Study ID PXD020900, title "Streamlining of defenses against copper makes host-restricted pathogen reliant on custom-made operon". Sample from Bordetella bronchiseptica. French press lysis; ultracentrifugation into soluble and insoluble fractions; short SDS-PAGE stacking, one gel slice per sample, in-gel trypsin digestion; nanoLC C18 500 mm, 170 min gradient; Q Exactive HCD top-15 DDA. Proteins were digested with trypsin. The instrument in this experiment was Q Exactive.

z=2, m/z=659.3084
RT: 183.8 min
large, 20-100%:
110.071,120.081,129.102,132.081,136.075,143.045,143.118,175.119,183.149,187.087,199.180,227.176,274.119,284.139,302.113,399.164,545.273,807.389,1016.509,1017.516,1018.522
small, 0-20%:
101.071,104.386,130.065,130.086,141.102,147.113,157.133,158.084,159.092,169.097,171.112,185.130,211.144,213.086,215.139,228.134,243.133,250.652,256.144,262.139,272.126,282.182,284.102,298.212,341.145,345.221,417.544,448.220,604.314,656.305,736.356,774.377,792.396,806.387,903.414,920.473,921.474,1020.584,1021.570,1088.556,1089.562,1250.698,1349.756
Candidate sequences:
- DWLETQPWDK (prob. 99%)
Modified residues: none; Precursor error: -1.1 ppm; Explained intensity: 37%; Source protein: Phosphoribosylaminoimidazole-succinocarboxamide synthase (purC, Q7WMI1)
Ion assignments:
101.071  Imm-Q
129.102  y1-H2O
130.086  y1-NH3
147.113  y1
159.092  Imm-W
262.139  y2
274.119  a2
284.102  b2-H2O
302.113  b2
399.164  internal-PWD
448.220  y3
545.273  y4
656.305  y5-NH3
774.377  y6
903.414  y7
1016.509  y8